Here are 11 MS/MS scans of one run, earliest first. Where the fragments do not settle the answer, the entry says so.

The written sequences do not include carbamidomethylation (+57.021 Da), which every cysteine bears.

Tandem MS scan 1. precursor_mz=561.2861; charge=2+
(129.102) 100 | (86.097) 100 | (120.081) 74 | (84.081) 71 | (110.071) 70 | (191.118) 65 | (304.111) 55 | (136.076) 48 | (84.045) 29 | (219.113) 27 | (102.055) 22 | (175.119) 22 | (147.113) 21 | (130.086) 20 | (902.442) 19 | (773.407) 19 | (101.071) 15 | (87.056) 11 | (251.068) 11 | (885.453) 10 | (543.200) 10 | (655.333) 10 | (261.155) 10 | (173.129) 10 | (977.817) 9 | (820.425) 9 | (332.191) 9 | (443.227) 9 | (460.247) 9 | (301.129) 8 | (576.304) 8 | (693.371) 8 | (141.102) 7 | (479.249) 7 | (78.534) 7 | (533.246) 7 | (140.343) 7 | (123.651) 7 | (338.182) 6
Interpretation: AFEAEIQANK isolated at M+1
Reliability: 0.99
Also possible: none
Fragment ions: y1 = 147.113, y2 = 261.155, y3 = 332.191, y4 = 460.247, y7 = 773.407, y8 = 902.442, b2 = 219.113, y1-18 = 129.102, y1-17 = 130.086, y4-17 = 443.227, a2 = 191.118, E-18 immonium = 84.045, K-17 immonium = 84.081, L/I immonium = 86.097, N immonium = 87.056, Q immonium = 101.071, E immonium = 102.055, F immonium = 120.081

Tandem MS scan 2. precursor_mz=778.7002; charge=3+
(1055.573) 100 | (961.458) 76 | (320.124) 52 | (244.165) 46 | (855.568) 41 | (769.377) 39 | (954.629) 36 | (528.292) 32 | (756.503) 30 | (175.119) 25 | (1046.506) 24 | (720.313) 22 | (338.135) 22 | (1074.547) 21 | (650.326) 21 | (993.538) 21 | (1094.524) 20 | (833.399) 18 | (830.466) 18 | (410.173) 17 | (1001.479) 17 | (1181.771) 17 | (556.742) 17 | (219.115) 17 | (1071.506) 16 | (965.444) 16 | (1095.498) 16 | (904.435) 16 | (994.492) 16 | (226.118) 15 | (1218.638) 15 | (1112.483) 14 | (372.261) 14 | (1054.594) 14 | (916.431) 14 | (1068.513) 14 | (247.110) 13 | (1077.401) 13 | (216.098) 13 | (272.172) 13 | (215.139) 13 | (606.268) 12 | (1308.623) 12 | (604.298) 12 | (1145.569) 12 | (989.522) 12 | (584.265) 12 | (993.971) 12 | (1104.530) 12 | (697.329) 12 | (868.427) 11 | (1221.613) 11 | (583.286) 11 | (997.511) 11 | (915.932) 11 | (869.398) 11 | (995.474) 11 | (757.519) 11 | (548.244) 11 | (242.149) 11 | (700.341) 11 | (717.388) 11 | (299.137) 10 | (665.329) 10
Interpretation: GHLDNISNNM[+15.9949]FIGAINSENEK isolated at M+1
Reliability: 0.90
Also possible: none
Fragment ions: y5 = 606.268, y6 = 720.313, y7 = 833.399, y8 = 904.435, y9 = 961.458, y10 = 1074.547, y11 = 1221.613, b6 = 650.326, b9 = 965.444, b10 = 1112.483, b10^2 = 556.742, b12-64 = 1308.623

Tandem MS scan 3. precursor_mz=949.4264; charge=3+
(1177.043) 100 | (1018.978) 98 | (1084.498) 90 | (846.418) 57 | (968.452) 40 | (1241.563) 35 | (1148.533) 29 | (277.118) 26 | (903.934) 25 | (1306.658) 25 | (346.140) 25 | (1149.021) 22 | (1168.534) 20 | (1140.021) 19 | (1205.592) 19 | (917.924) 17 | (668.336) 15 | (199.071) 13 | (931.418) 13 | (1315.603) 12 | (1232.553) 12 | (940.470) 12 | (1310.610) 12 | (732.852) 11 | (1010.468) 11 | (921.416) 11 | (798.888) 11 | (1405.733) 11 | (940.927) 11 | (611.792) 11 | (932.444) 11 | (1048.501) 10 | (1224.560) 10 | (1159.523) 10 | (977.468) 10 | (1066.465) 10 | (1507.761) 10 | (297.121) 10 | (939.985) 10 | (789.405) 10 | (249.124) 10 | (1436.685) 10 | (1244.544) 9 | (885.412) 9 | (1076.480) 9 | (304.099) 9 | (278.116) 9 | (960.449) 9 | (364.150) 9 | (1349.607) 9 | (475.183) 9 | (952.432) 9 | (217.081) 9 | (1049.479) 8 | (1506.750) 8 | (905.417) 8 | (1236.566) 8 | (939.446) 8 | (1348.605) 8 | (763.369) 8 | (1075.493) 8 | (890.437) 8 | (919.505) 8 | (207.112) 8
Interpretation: ESFEGQMTEDNIELGVCNEQGFRR isolated at M+1
Reliability: 0.99
Also possible: none
Fragment ions: y10^2 = 611.792, y11^2 = 668.336, y12^2 = 732.852, y13^2 = 789.405, y14^2 = 846.418, y15^2 = 903.934, y16^2 = 968.452, y17^2 = 1018.978, y18^2 = 1084.498, y19^2 = 1148.533, y20^2 = 1177.043, y21^2 = 1241.563, b2 = 217.081, b3 = 364.150, y17-17^2 = 1010.468, y18-18^2 = 1075.493, y19-17^2 = 1140.021, y20-17^2 = 1168.534, y21-18^2 = 1232.553, y23-18^2 = 1349.607, b2-18 = 199.071, b3-18 = 346.140, b4-18 = 475.183, int. FE-28 = 249.124, int. FE = 277.118

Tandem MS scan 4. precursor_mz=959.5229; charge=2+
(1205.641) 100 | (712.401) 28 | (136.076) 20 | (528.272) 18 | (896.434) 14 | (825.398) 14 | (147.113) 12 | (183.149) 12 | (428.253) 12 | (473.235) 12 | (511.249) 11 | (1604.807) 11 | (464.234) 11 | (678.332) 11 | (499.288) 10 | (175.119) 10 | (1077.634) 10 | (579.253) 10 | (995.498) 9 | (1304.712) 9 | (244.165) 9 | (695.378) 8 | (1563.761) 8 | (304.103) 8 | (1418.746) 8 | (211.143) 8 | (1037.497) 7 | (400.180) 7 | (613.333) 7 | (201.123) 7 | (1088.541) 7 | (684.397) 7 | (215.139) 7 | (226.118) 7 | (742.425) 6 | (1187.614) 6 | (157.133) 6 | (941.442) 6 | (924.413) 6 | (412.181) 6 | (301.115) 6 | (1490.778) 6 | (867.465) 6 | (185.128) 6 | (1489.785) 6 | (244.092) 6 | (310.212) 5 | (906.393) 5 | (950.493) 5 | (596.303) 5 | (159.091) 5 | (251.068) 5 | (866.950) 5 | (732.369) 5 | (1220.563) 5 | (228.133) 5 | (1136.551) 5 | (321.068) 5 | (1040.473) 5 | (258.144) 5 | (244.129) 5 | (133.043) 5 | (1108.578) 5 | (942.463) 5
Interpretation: ALKDANVPIVAFVDTSEK isolated at M+1
Reliability: 0.99
Also possible: none
Fragment ions: y1 = 147.113, y4 = 464.234, y5 = 579.253, y6 = 678.332, y7 = 825.398, y8 = 896.434, y9 = 995.498, y10 = 1108.578, y11 = 1205.641, y12 = 1304.712, y13 = 1418.746, y14 = 1489.785, y15 = 1604.807, y16^2 = 866.950, b2 = 185.128, b4 = 428.253, b5 = 499.288, b6 = 613.333, b7 = 712.401, y2-18 = 258.144, y11-18 = 1187.614, b6-17 = 596.303, b7-17 = 695.378, a2 = 157.133, precursor-17^2 = 950.493, int. PI-28 = 183.149, int. PI = 211.143, int. KD = 244.129, int. DAN = 301.115, int. VPI = 310.212, int. DANV = 400.180, y14 iso1 = 1490.778

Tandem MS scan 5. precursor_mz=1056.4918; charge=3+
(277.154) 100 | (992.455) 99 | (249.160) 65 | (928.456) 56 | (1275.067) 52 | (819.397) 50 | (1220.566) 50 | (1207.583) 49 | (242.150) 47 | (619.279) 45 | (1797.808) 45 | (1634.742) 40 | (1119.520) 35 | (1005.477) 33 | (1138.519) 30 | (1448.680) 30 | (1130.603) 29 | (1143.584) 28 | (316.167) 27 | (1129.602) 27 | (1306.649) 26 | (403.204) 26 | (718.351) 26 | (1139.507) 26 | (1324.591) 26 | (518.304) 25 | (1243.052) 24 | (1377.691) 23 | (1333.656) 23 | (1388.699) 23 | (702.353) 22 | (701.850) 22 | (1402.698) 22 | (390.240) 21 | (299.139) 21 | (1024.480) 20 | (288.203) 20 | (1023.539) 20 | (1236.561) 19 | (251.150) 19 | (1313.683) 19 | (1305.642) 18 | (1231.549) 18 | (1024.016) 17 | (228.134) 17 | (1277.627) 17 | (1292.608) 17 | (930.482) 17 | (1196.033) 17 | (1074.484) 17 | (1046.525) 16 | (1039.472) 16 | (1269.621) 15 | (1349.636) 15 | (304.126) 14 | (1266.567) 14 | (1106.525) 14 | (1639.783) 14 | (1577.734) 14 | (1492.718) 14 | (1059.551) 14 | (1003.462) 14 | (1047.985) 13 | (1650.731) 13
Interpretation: YLIQVSADGATYEDFDAVSKPM[+15.9949]AEMEIR isolated at M+2
Reliability: 0.50
Also possible: YLIQVSADGATYEDFDAVSKPMAEM[+15.9949]EIR isolated at M+2 (prob. 0.45)
Fragment ions for the leading candidate: y2 = 288.203, y8 = 992.455, y10 = 1207.583, y11 = 1306.649, y12 = 1377.691, y13 = 1492.718, y14 = 1639.783, y18^2 = 1074.484, y20^2 = 1138.519, y21^2 = 1196.033, y22^2 = 1231.549, y23^2 = 1275.067, y24^2 = 1324.591, b2 = 277.154, b3 = 390.240, b4 = 518.304, y8-64 = 928.456, y10-64 = 1143.584, y12-64 = 1313.683, y20-64^2 = 1106.525, y23-17^2 = 1266.567, y24-64^2 = 1292.608, b23-17^2 = 1236.561, a2 = 249.160

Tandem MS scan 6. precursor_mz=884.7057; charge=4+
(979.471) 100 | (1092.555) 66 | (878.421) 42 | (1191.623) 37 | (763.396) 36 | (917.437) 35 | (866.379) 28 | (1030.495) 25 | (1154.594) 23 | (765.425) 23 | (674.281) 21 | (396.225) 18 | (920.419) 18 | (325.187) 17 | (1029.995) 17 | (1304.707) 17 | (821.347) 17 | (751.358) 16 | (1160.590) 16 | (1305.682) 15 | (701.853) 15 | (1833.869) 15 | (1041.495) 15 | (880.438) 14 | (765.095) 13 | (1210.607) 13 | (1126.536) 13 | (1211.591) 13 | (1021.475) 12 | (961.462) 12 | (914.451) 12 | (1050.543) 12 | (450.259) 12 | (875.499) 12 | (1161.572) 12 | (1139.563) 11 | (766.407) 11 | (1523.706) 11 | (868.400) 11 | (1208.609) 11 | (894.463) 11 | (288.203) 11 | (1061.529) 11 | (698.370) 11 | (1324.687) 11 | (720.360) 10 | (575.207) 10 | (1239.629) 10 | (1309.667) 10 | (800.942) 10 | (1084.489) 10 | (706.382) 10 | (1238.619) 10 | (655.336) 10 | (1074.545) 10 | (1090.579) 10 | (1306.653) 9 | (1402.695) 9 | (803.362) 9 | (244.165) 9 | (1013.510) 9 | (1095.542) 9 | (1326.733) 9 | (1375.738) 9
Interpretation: MADEQVFVTSAGMRPNVPQVAIVITDGQQTTTK isolated at M+3
Reliability: 0.98
Also possible: none
Fragment ions: y4 = 450.259, y6 = 706.382, y7 = 763.396, y8 = 878.421, y9 = 979.471, y10 = 1092.555, y11 = 1191.623, y12 = 1304.707, y13 = 1375.738, y21^3 = 766.407, b5 = 575.207, b6 = 674.281, b7 = 821.347, b8 = 920.419, b9 = 1021.475, b14 = 1523.706, b17 = 1833.869, b17^2 = 917.437, b19^2 = 1029.995, y9-18 = 961.462, y10-18 = 1074.545, int. VPQ = 325.187, int. PQVA = 396.225, b19^2 iso1 = 1030.495

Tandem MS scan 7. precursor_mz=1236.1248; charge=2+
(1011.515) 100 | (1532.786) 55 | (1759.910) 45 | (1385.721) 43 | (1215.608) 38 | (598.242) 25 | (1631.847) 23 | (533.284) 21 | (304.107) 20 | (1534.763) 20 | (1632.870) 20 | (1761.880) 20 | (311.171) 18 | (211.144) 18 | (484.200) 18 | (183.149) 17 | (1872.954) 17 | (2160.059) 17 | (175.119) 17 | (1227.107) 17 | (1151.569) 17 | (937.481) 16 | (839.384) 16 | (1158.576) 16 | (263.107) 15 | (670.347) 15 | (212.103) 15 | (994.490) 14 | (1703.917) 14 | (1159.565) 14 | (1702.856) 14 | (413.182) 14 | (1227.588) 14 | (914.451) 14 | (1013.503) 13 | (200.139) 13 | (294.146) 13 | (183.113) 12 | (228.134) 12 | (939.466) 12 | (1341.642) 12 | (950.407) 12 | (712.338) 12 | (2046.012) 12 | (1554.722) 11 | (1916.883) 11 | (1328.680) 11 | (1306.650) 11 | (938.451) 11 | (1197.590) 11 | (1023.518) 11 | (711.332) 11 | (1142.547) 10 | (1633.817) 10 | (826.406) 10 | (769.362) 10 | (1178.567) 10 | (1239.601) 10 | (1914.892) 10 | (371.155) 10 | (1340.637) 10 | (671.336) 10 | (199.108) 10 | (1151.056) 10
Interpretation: NPVDGDIGAVFGLGFPPFHGGPFR isolated at M+1
Reliability: 0.99
Also possible: none
Fragment ions: y1 = 175.119, y5 = 533.284, y6 = 670.347, y8 = 914.451, y9 = 1011.515, y10 = 1158.576, y11 = 1215.608, y12 = 1328.680, y13 = 1385.721, y14 = 1532.786, y15 = 1631.847, y16 = 1702.856, y17 = 1759.910, y18 = 1872.954, y21 = 2160.059, b2 = 212.103, b3 = 311.171, b6 = 598.242, b7 = 711.332, b9 = 839.384, b10 = 938.451, b12 = 1142.547, y9-17 = 994.490, b3-17 = 294.146, precursor-17^2 = 1227.107, int. GAV = 228.134, int. PVDGD = 484.200, b7 iso1 = 712.338

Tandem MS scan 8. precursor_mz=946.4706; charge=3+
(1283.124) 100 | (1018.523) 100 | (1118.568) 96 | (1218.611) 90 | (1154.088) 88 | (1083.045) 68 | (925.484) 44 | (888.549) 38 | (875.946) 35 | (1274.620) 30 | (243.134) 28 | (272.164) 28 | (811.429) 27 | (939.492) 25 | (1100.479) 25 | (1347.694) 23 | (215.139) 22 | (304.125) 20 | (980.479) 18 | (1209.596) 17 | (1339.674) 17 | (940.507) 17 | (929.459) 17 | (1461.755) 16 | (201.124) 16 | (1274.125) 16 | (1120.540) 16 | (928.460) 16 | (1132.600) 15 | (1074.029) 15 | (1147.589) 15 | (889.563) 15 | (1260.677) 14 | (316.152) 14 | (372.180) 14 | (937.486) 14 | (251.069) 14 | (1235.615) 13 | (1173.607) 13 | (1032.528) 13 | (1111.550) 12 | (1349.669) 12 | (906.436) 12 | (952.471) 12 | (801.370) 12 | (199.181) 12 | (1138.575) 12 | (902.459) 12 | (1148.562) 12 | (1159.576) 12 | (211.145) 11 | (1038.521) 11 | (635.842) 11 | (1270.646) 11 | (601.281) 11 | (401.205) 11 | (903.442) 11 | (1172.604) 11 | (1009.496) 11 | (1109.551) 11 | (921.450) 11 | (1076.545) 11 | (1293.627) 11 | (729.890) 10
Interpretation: SAIEEAAEWVEYAQAQGDLSFLRPR isolated at M+1
Reliability: 0.99
Also possible: none
Fragment ions: y7 = 888.549, y13^2 = 729.890, y14^2 = 811.429, y15^2 = 875.946, y16^2 = 925.484, y17^2 = 1018.523, y18^2 = 1083.045, y19^2 = 1118.568, y20^2 = 1154.088, y21^2 = 1218.611, y23^2 = 1339.674, b3 = 272.164, b4 = 401.205, b6 = 601.281, b8 = 801.370, b23^2 = 1283.124, y18-18^2 = 1074.029, y19-18^2 = 1109.551, y21-18^2 = 1209.596, b23-18^2 = 1274.125, b23-17^2 = 1274.620, int. LS = 201.124, int. IE-28 = 215.139, int. IE = 243.134, int. DLS = 316.152, int. IEE = 372.180

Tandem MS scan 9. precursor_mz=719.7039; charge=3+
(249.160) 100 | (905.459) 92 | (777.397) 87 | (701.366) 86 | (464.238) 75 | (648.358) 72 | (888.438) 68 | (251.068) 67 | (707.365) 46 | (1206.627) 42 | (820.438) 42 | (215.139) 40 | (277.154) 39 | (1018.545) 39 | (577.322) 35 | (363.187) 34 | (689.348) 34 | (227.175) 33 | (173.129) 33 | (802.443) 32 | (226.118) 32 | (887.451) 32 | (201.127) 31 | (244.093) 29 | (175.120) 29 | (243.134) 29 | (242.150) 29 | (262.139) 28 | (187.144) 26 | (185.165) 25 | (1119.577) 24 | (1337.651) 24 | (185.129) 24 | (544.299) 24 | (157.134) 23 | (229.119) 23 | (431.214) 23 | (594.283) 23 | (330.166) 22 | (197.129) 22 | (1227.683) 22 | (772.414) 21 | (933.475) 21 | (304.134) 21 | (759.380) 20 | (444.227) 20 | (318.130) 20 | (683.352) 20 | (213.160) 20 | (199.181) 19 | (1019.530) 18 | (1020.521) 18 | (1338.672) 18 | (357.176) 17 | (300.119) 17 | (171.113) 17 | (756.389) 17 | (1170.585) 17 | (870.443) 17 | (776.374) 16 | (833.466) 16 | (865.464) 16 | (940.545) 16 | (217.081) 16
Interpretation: LYTSQ[+0.9840]LLMSTLQEALTTDK
Reliability: 0.95
Also possible: none
Fragment ions: y2 = 262.139, y3 = 363.187, y4 = 464.238, y5 = 577.322, y6 = 648.358, y7 = 777.397, y8 = 905.459, y9 = 1018.545, y10 = 1119.577, y11 = 1206.627, y12 = 1337.651, b2 = 277.154, b5 = 594.283, b6 = 707.365, b7 = 820.438, y7-18 = 759.380, y8-18 = 887.451, y8-17 = 888.438, y8-18^2 = 444.227, b6-18 = 689.348, b7-18 = 802.443, b8-18 = 933.475, b9-18 = 1020.521, a2 = 249.160, int. AL-28 = 157.134, int. AL = 185.129, int. TL-28 = 187.144, int. TL-18 = 197.129, int. LL-28 = 199.181, int. TL = 215.139, int. SQ[+0.9840] = 217.081, int. LL = 227.175, int. LQ = 242.150, int. Q[+0.9840]L = 243.134, int. TSQ[+0.9840]-18 = 300.119, int. TSQ[+0.9840] = 318.130, int. SQ[+0.9840]L = 330.166, int. TSQ[+0.9840]L = 431.214

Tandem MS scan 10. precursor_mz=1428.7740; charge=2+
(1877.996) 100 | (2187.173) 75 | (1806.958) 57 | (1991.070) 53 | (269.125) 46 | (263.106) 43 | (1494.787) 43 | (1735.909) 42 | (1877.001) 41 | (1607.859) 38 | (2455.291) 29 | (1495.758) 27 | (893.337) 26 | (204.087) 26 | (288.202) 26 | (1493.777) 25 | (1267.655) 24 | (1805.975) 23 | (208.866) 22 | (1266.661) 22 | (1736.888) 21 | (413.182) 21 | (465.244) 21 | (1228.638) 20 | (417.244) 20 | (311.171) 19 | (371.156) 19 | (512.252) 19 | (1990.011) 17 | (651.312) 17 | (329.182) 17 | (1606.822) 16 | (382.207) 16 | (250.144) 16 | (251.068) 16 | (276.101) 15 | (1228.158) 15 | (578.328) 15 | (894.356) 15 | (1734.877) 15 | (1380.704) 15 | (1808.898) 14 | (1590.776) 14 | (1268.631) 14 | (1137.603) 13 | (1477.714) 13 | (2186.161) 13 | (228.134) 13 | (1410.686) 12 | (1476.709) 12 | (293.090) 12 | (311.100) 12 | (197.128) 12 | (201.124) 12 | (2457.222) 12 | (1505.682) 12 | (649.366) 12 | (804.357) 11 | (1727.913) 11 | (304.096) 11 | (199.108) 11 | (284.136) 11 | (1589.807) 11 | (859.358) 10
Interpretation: LNTAPGNPVIAAQ[+0.9840]INLEQNFAFIELR isolated at M+2
Reliability: 0.55
Also possible: LNTAPGNPVIAAQIN[+0.9840]LEQNFAFIELR isolated at M+2 (prob. 0.35)
Fragment ions for the leading candidate: y2 = 288.202, y3 = 417.244, y9 = 1137.603, y10 = 1266.661, y12 = 1493.777, y14 = 1735.909, y15 = 1806.958, y16 = 1877.996, y17 = 1991.070, y19 = 2187.173, y22 = 2455.291, y22^2 = 1228.158, b2 = 228.134, b3 = 329.182, y13-17 = 1589.807, b3-18 = 311.171, b4-18 = 382.207, b7-17 = 651.312, int. PGN = 269.125, int. PGNPV = 465.244, int. PGNPVI = 578.328, y10 iso1 = 1267.655, y12 iso1 = 1494.787

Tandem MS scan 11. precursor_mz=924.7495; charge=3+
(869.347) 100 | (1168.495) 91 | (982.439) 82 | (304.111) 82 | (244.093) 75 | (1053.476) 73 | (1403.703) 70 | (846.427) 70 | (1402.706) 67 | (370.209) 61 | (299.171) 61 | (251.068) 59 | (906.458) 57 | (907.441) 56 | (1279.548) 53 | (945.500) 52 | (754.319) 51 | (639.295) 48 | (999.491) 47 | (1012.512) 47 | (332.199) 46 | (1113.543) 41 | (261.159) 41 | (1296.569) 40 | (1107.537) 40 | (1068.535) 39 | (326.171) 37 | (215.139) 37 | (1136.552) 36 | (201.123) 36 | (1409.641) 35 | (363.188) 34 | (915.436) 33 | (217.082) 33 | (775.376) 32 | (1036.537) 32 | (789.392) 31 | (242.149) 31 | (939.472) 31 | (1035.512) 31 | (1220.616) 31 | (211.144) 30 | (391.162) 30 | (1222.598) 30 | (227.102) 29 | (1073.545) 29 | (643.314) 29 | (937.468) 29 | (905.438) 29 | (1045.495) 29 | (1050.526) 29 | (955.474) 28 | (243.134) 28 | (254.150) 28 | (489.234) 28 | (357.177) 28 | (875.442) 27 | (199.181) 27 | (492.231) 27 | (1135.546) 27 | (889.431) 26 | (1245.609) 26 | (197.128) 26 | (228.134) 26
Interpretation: ALNALCDQLM[+15.9949]SELQDALDDFETDK isolated at M+1
Reliability: 0.99
Also possible: none
Fragment ions: y3 = 363.188, y4 = 492.231, y5 = 639.295, y6 = 754.319, y7 = 869.347, y8 = 982.439, y9 = 1053.476, y10 = 1168.495, y11 = 1296.569, y12 = 1409.641, b3 = 299.171, b4 = 370.209, b6 = 643.314, b9 = 999.491, y11-17 = 1279.548, int. DQL = 357.177

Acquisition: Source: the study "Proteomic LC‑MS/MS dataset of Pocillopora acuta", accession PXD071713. Origin (species): Pocillopora acuta. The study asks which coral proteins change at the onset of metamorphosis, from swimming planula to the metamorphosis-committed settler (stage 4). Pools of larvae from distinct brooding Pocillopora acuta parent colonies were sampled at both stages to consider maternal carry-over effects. Conditions of this sample: material: whole larvae (pool of 10); time: stage 4 settler. Protease used: trypsin. Recorded with HCD fragmentation (instrument: Q Exactive HF).